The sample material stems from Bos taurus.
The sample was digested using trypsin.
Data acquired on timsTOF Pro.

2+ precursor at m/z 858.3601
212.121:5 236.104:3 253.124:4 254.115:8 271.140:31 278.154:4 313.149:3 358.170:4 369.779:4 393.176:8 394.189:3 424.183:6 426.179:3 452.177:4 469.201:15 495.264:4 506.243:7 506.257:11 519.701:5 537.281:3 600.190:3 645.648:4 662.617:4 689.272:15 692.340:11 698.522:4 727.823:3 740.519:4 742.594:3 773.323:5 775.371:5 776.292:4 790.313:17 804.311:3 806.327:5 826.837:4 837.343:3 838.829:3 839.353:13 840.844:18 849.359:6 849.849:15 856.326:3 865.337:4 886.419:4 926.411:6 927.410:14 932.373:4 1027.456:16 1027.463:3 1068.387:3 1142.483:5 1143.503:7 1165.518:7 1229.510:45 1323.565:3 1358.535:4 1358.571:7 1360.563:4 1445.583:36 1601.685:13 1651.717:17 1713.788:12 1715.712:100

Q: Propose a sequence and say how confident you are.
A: NGVSESDTSM[+15.9949]WLDMK (very high)

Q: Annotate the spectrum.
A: y2 at 278.15 | y3 at 393.18 | y4 at 506.26 | y5 at 692.34 | y7 at 926.41 | y8 at 1027.46 | y9 at 1142.48 | y10 at 1229.51 | y11 at 1358.57 | y12 at 1445.58 | y14 at 1601.69 | b3 at 271.14 | b4 at 358.17 | b7 at 689.27 | b8 at 790.31 | b12 at 1323.57 | y10-CH4SO at 1165.52 | b3-NH3 at 254.12 | b5-H2O at 469.20 | p-H2O^2+ at 849.36 | p-NH3^2+ at 849.85 | p at 1715.71

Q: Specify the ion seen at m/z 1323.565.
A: That peak, m/z 1323.565, is b12: the first 12 residues (NGVSESDTSMWL), charge 1+.

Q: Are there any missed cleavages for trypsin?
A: No, none.

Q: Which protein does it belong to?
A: NACHT, LRR and PYD domains-containing protein 9 (NLRP9, Q288C4), residues 422 to 436.